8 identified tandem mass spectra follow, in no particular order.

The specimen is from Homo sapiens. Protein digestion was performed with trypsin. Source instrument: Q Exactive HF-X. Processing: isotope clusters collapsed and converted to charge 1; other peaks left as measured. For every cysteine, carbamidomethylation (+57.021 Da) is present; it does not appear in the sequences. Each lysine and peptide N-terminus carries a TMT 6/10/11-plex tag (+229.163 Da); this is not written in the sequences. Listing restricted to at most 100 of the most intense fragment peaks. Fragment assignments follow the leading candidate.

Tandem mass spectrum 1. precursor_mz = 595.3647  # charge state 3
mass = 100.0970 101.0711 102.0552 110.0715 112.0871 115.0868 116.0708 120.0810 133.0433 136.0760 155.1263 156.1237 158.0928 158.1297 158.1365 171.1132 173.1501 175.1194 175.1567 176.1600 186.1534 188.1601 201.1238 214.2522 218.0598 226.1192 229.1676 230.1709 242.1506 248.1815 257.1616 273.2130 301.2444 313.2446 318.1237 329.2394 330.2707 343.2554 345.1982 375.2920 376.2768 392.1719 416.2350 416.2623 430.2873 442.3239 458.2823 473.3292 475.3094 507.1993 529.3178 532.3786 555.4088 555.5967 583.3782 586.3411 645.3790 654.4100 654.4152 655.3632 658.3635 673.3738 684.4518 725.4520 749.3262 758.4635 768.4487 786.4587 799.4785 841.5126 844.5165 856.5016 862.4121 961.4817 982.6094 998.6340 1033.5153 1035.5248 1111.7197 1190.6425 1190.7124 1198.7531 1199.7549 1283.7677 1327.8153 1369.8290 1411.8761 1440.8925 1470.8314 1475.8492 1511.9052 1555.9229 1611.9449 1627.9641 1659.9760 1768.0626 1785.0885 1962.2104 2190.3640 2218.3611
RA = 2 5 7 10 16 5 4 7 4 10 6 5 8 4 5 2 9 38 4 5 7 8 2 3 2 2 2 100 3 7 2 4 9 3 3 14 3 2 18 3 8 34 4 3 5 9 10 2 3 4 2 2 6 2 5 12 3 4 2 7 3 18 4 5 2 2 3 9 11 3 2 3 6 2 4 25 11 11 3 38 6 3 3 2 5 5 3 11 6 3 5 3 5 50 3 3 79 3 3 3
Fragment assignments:
ion	m/z
whole tag	230.1709
y(1)+	175.1194
y(7)+	998.6340
b(4)+	673.3738
b(1)+	345.1982
Imm-R-NH3	112.0871
b(3)+	586.3411
b(2)+	458.2823
b(5)+	786.4587
y(1)-NH3+	158.0928
b(4)-H2O+	655.3632
a(2)+	430.2873
Imm-Q	101.0711
y(9)+ iso1	1199.7549
y(8)+	1111.7197
a(4)+	645.3790
b(5)-H2O+	768.4487
y(4)+	416.2623
y(9)+	1198.7531
a(5)+	758.4635
y(2)-NH3+	257.1616
Assignment: DIQSLPQKAAVR
Chance of being right: 0.99
Molecular formula: C73[13C]8H140N20[15N]2O22
Measured neutral mass: 1783.072 Da

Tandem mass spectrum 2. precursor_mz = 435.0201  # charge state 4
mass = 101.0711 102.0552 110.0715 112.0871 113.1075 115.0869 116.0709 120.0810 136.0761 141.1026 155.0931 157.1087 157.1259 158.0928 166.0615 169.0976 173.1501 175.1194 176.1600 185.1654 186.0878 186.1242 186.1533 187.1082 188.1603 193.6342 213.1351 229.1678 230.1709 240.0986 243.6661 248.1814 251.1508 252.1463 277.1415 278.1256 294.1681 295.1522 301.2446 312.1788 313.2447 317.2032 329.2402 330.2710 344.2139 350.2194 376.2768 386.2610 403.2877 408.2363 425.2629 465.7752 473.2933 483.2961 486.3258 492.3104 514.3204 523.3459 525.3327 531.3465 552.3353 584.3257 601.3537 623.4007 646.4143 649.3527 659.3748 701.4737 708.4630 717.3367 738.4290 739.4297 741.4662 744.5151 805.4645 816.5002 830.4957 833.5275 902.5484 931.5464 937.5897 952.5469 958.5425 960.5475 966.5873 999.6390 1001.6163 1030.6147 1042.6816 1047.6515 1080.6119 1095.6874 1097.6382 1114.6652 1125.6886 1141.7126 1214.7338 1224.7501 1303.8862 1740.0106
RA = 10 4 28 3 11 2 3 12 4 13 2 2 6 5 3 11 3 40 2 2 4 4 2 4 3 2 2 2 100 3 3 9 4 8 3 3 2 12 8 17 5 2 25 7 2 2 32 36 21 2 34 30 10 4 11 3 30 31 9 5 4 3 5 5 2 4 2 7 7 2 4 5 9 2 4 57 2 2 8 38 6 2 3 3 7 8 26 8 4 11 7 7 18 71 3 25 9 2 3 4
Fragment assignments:
ion	m/z
whole tag	230.1709
b(6)+	1114.6652
y(1)+	175.1194
b(2)+	386.2610
y(3)+	425.2629
b(3)+	514.3204
Imm-H	110.0715
b(1)+	329.2402
b(6)-NH3+	1097.6382
y(2)+	312.1788
y(2)-NH3+	295.1522
a(3)+	486.3258
Imm-Q	101.0711
a(1)+	301.2446
b(5)+	999.6390
y(7)+	1095.6874
y(5)+	623.4007
y(1)-NH3+	158.0928
int QKD	601.3537
y(6)+	738.4290
Imm-R-NH3	112.0871
y(2)-H2O+	294.1681
y(3)++	213.1351
int VIH	350.2194
y(3)-NH3+	408.2363
y(1)-H2O+	157.1087
Assignment: VGQQKDVVIHR
Chance of being right: 0.99
Molecular formula: C71[13C]8H135N21[15N]2O20
Measured neutral mass: 1736.051 Da

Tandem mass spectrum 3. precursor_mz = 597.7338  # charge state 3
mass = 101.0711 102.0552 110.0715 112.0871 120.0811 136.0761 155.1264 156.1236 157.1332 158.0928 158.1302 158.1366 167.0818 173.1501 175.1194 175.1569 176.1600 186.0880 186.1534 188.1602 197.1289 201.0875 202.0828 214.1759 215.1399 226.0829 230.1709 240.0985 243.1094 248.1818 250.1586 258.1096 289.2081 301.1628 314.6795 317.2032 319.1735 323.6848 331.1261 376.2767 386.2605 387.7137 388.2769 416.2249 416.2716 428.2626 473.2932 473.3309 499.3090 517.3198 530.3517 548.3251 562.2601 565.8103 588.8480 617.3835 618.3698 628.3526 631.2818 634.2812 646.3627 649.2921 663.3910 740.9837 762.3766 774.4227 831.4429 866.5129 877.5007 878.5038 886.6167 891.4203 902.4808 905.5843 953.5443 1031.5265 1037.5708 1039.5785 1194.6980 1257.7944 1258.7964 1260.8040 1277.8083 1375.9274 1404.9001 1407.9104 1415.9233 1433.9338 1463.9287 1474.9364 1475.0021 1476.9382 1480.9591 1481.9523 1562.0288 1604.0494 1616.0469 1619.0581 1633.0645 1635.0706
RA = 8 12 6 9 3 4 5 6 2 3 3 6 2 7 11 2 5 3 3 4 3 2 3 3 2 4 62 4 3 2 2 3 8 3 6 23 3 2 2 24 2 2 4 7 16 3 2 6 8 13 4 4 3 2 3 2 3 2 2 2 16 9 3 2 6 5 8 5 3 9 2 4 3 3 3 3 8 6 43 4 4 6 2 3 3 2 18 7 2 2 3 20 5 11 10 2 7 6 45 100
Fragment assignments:
ion	m/z
whole tag	230.1709
y(1)+	376.2767
b(1)+	317.2032
b(7)+	1415.9233
b(2)+	416.2716
a(1)+	289.2081
y(3)+	548.3251
a(2)+	388.2769
y(6)+	1375.9274
y(7)+	1475.0021
y(4)+	905.5843
y(2)-H2O+	473.2932
b(4)+	886.6167
Assignment: SVLKKGDK
Chance of being right: 0.90
Molecular formula: C70[13C]16H151N15[15N]4O20
Measured neutral mass: 1790.180 Da

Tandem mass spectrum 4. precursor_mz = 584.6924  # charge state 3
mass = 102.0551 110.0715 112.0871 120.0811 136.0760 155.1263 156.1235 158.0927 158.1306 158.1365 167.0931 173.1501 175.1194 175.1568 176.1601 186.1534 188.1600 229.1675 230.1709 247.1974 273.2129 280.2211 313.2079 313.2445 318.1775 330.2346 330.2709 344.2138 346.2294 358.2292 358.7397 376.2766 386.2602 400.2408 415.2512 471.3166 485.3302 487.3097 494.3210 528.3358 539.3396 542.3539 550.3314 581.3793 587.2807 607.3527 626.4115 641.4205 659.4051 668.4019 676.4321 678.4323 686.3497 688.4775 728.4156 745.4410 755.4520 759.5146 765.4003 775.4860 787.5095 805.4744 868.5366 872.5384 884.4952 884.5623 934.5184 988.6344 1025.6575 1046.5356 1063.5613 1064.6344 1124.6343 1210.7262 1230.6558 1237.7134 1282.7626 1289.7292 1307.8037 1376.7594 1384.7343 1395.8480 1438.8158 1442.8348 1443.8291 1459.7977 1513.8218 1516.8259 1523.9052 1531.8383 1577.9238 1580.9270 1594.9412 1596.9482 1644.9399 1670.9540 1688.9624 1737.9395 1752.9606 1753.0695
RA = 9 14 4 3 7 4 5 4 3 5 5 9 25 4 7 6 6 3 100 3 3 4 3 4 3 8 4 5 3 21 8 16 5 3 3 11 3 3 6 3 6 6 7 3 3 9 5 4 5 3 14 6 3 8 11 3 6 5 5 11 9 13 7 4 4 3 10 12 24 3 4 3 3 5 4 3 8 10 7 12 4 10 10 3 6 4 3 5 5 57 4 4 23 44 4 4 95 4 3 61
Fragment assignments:
ion	m/z
whole tag	230.1709
b(1)+	358.2292
y(1)+	376.2766
b(2)+	471.3166
b(5)+	728.4156
a(1)+	330.2346
Imm-Y	136.0760
y(2)+	539.3396
b(3)+	542.3539
y(6)+	1210.7262
Assignment: QIAADKQYK
Chance of being right: 0.90
Molecular formula: C71[13C]12H137N16[15N]3O21
Measured neutral mass: 1751.055 Da

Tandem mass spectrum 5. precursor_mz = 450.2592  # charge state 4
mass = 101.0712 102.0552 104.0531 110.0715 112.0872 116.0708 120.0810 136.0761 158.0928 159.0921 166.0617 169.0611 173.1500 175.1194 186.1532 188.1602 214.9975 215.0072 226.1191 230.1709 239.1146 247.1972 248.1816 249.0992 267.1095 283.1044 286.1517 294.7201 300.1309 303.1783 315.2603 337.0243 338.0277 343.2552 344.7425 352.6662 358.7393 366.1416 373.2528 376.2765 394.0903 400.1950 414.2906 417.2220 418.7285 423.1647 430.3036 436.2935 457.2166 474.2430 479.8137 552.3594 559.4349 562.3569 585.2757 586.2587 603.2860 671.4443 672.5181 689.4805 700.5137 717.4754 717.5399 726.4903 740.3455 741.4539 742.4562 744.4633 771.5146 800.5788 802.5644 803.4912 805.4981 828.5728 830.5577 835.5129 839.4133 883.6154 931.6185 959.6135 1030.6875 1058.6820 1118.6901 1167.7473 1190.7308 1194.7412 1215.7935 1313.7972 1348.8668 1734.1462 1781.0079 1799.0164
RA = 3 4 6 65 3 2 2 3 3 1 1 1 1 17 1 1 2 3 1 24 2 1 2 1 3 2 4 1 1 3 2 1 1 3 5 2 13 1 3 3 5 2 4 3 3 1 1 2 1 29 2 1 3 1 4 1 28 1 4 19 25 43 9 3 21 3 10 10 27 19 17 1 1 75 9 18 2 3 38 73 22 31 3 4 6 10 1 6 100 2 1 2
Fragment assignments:
ion	m/z
b(3)+	828.5728
b(4)+	959.6135
Imm-H	110.0715
a(4)+	931.6185
b(5)+	1058.6820
y(4)+	474.2430
y(5)+	603.2860
b(2)+	700.5137
whole tag	230.1709
a(5)+	1030.6875
y(6)+	740.3455
a(3)+	800.5788
y(1)+	175.1194
Imm-M	104.0531
y(5)-H2O+	585.2757
Imm-E	102.0552
y(2)-NH3+	286.1517
a(2)+	672.5181
Imm-Q	101.0712
Imm-R-NH3	112.0872
int HE	267.1095
b(1)+	343.2552
y(3)+	417.2220
y(2)+	303.1783
y(1)-NH3+	158.0928
int HE-CO	239.1146
y(7)+	839.4133
y(3)-NH3+	400.1950
a(1)+	315.2603
int HE-H2O	249.0992
int GNQ	300.1309
y(4)-NH3+	457.2166
y(5)-NH3+	586.2587
Assignment: LKQMVHEGNQR
Chance of being right: 0.99
Molecular formula: C71[13C]8H134N22[15N]2O21S
Measured neutral mass: 1797.008 Da

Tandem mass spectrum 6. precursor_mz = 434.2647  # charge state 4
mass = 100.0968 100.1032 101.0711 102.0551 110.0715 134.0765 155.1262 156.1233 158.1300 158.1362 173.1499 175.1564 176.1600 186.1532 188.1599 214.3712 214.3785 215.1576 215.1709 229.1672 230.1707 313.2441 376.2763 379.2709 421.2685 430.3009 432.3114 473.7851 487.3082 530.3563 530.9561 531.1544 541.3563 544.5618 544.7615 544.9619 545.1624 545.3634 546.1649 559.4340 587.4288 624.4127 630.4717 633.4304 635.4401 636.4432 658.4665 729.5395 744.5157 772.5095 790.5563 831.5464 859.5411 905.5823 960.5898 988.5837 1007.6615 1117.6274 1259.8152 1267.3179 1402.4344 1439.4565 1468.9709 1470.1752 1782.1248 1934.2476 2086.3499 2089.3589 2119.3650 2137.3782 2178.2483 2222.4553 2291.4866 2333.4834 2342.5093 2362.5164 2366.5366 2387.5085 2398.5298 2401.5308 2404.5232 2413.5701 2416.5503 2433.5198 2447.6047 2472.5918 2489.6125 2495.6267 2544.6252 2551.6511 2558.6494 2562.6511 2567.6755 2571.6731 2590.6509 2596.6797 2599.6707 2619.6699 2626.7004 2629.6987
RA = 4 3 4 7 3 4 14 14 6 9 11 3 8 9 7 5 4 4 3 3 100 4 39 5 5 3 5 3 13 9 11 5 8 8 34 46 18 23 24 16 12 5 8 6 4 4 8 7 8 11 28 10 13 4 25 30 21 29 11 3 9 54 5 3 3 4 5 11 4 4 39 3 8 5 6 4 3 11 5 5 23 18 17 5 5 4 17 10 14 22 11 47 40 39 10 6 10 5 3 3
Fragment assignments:
ion	m/z
whole tag	230.1707
y(1)+	376.2763
b(5)+	988.5837
b(6)+	1117.6274
a(5)+	960.5898
a(1)+	559.4340
y(2)-NH3+	487.3082
b(4)+	859.5411
b(1)+	587.4288
b(3)+	772.5095
a(4)+	831.5464
a(3)+	744.5157
Imm-E	102.0551
b(4)-H2O++	421.2685
Imm-Q	101.0711
Assignment: KGQSEEIQK
Chance of being right: 0.90
Molecular formula: C67[13C]12H135N16[15N]3O23
Measured neutral mass: 1733.030 Da

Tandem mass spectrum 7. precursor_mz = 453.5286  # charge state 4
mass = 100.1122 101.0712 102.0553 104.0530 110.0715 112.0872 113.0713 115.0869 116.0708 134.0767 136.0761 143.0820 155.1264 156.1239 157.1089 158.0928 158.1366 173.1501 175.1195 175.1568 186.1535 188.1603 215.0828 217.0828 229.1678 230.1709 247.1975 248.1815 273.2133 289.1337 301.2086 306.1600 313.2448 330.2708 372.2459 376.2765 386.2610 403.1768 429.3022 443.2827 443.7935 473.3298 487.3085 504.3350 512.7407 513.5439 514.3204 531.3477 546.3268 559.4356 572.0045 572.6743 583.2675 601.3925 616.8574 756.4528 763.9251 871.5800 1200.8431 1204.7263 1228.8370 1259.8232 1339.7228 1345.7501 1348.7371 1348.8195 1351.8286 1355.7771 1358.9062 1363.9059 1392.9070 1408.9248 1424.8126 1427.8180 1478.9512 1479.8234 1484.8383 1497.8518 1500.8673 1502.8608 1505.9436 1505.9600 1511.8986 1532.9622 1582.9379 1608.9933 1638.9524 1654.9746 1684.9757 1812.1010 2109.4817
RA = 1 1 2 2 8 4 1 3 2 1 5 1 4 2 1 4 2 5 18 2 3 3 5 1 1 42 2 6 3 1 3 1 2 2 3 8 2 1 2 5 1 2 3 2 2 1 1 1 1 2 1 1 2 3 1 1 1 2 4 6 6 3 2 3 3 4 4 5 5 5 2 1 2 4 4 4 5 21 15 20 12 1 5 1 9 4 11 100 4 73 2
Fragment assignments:
ion	m/z
whole tag	230.1709
y(1)+	175.1195
b(8)+	1505.9436
b(6)+	1228.8370
Imm-Y	136.0761
b(3)+	443.2827
Imm-R-NH3	112.0872
a(6)+	1200.8431
y(1)-NH3+	158.0928
b(1)+	301.2086
b(2)+	372.2459
a(1)+	273.2133
Imm-M	104.0530
b(5)+	871.5800
y(4)+	583.2675
y(1)-H2O+	157.1089
b(4)+	514.3204
y(2)+	306.1600
y(3)-NH3+	403.1768
y(2)-NH3+	289.1337
Assignment: AAAAKKYNMR
Chance of being right: 0.90
Molecular formula: C72[13C]12H142N19[15N]3O19S
Measured neutral mass: 1810.085 Da

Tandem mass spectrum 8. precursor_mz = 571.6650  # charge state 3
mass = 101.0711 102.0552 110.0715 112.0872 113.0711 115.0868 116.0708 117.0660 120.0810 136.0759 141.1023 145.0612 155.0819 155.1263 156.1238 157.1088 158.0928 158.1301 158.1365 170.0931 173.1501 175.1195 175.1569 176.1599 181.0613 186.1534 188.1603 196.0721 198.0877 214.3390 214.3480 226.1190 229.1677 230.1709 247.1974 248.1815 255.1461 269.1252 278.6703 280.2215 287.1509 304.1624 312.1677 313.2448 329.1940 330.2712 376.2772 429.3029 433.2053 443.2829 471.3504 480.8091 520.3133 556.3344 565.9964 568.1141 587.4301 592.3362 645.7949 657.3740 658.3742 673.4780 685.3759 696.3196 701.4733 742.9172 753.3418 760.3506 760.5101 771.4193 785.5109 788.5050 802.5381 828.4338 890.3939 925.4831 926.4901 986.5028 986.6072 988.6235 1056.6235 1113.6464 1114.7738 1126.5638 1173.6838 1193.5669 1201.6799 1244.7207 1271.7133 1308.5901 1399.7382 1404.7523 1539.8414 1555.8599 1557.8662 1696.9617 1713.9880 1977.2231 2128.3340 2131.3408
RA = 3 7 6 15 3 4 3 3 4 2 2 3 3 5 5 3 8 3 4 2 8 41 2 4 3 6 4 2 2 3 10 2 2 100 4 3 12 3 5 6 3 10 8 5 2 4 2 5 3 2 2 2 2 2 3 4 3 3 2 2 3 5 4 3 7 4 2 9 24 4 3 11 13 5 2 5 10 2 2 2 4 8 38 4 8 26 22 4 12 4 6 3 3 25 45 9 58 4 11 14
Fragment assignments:
ion	m/z
whole tag	230.1709
y(1)+	175.1195
a(3)+	760.5101
Imm-R-NH3	112.0872
y(2)-NH3+	255.1461
b(9)+	1271.7133
b(3)+	788.5050
y(3)-NH3+	312.1677
b(7)+	1113.6464
y(1)-NH3+	158.0928
b(2)+	701.4733
y(9)+	828.4338
a(2)+	673.4780
y(10)+	925.4831
y(12)+	1126.5638
b(6)+	1056.6235
y(8)+	771.4193
parent-NH3+++	565.9964
b(1)+	587.4301
int PGN	269.1252
y(1)-H2O+	157.1088
y(3)+	329.1940
y(7)+	657.3740
b(4)++	443.2829
Assignment: KNSPGNGSALGPR
Chance of being right: 0.99
Molecular formula: C67[13C]8H127N21[15N]2O22
Measured neutral mass: 1711.973 Da